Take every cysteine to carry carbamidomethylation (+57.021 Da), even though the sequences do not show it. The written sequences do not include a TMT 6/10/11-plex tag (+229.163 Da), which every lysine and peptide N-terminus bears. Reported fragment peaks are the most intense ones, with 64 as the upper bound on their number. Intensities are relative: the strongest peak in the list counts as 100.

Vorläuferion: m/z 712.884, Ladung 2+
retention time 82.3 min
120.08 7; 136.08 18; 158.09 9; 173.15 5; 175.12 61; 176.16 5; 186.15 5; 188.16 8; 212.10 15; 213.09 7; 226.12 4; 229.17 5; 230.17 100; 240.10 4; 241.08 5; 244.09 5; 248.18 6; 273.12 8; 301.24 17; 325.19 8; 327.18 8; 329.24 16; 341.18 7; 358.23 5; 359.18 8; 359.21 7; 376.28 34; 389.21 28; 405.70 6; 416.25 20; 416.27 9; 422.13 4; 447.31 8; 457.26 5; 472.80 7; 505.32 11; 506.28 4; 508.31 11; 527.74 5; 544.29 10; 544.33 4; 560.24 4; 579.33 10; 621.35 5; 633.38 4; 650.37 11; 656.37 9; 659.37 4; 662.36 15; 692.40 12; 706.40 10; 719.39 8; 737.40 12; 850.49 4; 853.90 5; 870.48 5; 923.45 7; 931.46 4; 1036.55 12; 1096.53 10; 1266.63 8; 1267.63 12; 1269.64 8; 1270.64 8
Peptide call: VSYASLADVDR (confident, 99%)
Formula: C59[13C]4H102N15[15N]O21
Theoretical neutral mass: 1423.7510 Da
Backbone bonds with an ion: 8 of 10
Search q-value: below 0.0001
Fragment ions: 175.12 [y1+]; 389.21 [y3+]; 1096.53 [y10+]; 329.24 [b1+]; 416.27 [b2+]; 579.33 [b3+]; 650.37 [b4+]; 737.40 [b5+]; 850.49 [b6+]; 1036.55 [b8+]; 158.09 [y1-NH3+]; 273.12 [y2-NH3+]; 719.39 [b5-H2O+]; 301.24 [a1+]; 136.08 [imm(Y)]; 230.17 [intact tag]

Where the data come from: Sample: Mus musculus. Sample details: material: spinal cord, Triton X-100 insoluble fraction; extract: 0.5% Triton X-100 insoluble fraction. For digestion, trypsin was used. Measured on Orbitrap Fusion Lumos.